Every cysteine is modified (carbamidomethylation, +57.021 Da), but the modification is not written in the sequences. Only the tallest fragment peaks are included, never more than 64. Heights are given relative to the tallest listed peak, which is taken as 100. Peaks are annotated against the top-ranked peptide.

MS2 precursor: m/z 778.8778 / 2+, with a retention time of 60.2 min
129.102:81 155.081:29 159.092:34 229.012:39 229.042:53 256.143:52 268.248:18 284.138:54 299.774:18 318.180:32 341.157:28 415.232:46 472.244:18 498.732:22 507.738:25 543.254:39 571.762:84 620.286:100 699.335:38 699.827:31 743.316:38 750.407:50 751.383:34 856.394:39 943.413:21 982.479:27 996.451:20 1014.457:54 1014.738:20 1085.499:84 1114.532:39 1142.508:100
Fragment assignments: 155.081 (int. GP); 159.092 (W immonium); 256.143 (int. PW-CO); 284.138 (int. PW); 318.180 (y2); 341.157 (int. GPW); 415.232 (y3); 472.244 (y4); 498.732 (b9-H2O 2+); 507.738 (b9 2+); 543.254 (b10 2+); 571.762 (b11 2+); 620.286 (b12 2+); 743.316 (b6); 856.394 (b7); 943.413 (b8); 996.451 (b9-H2O); 1014.457 (b9); 1085.499 (b10); 1114.532 (a11); 1142.508 (b11)
Interpretation: KCTTDHISAAGPWL
Confidence: very strong
Alternative assignments: nothing close
Modified residues: only the fixed ones
Explained intensity: 70%
Neutral mass: 1555.741 Da
Order not fixed by the main ion series: K1-H6, W13-L14

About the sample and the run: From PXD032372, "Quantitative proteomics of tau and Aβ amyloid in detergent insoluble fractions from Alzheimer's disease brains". Taxon: Homo sapiens. Recorded for this sample: material: frontal cortex; clinical group: Alzheimer's disease. Digestion of the proteins employed Lys-N. The mass spectrometer used was Orbitrap Eclipse, with HCD as the fragmentation method.